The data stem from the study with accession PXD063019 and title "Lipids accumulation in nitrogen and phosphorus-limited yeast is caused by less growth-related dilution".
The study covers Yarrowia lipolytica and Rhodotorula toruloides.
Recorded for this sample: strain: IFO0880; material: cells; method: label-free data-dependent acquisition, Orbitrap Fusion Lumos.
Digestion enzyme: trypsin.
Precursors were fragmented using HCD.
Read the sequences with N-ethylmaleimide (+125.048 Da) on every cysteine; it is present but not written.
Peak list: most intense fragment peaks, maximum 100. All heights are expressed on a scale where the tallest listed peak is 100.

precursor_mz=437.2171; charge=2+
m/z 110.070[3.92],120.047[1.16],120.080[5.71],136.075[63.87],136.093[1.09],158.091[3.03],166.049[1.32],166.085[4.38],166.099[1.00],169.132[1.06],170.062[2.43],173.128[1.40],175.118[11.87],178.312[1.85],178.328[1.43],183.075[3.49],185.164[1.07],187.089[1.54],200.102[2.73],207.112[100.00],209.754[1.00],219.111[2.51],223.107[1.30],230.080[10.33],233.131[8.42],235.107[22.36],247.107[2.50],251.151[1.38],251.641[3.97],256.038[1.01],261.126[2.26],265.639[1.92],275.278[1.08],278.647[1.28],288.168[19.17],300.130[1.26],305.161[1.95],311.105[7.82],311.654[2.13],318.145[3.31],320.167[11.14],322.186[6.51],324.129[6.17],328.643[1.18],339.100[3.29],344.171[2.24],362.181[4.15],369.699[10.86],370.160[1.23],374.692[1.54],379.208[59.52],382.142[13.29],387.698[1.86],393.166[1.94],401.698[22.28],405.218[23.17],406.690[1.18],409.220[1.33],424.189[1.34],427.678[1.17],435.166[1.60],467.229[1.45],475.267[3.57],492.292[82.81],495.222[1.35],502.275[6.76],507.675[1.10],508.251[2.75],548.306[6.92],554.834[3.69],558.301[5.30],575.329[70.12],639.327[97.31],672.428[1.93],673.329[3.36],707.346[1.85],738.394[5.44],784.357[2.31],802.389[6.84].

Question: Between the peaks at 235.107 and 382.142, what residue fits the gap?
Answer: The gap equals 147.035 and corresponds to methionine (M) with oxidation, which has a residue mass of 147.035.

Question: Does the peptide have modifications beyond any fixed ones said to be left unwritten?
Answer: Yes. Modification(s): oxidation on M3.

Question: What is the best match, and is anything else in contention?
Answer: AYM(ox)IGFR
Assignment confidence: 99%

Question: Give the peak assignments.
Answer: imm(F) = 120.08, imm(Y) = 136.08, y1-NH3 = 158.09, y1 = 175.12, a2 = 207.11, int. M(ox)I-CO = 233.13, b2 = 235.11, int. M(ox)I = 261.13, y5-CH4SO^2 = 288.17, y2-NH3 = 305.16, int. YM(ox) = 311.11, y5-NH3^2 = 311.65, b3-CH4SO = 318.15, y5^2 = 320.17, y2 = 322.19, y3-NH3 = 362.18, y6-CH4SO^2 = 369.70, y3 = 379.21, b3 = 382.14, y6^2 = 401.70, parent-CH4SO^2 = 405.22, int. YM(ox)I = 424.19, a4 = 467.23, y4-NH3 = 475.27, y4 = 492.29, b4 = 495.22, y5-CH4SO = 575.33, y5 = 639.33, y6-CH4SO = 738.39, y6 = 802.39

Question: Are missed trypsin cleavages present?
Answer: No, none.

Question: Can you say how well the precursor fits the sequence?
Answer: Calc. m/z 437.2180, error -2.1 ppm.

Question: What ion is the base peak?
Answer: You are looking at a2 at m/z 207.112, which corresponds to the first 2 residues (AY), charge 1+, minus CO.